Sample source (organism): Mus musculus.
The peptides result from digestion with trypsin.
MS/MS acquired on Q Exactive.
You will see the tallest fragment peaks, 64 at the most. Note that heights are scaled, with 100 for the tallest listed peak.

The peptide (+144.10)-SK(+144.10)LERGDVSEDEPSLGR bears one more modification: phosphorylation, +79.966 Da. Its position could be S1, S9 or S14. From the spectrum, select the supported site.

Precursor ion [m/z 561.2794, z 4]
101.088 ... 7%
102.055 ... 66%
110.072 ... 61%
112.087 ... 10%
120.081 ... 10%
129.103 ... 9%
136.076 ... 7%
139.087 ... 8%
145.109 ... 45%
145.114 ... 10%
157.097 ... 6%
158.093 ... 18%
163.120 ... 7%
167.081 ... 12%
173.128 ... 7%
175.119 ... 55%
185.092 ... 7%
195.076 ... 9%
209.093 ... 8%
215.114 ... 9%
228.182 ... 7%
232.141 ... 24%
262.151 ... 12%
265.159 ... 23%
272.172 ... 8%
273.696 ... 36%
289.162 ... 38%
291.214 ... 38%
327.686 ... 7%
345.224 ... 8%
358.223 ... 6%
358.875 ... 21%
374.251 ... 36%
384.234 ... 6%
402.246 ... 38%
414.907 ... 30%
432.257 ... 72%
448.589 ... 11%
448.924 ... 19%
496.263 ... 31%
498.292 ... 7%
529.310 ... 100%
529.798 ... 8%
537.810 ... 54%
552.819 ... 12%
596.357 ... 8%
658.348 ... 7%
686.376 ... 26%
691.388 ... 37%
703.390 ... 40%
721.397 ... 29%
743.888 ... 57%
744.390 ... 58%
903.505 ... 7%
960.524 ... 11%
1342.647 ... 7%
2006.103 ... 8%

It is on S9, making the peptide (+144.10)-SK(+144.10)LERGDVS(+79.97)EDEPSLGR. Localization to S9 is in line with y5²⁺ at 265.159, y4 at 432.257 and y5 at 529.310; localization to S14 is not. The evidence from b7³⁺ at 358.875 and b7²⁺ at 537.810 fits S9 and not S1.

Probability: 98%
Assigned peaks: 529.310 [y5], 432.257 [y4], 102.055 [immonium E], 744.390 [b11-H3PO4²⁺ iso1], 743.888 [b11-H3PO4²⁺], 175.119 [y1], 537.810 [b7²⁺], 145.109 [whole tag], 686.376 [b10-H3PO4²⁺], 232.141 [b1], 265.159 [y5²⁺], 358.875 [b7³⁺], 158.093 [y1-NH3], 112.087 [immonium R-NH3], 215.114 [y2-NH3], 345.224 [y3], 658.348 [y6]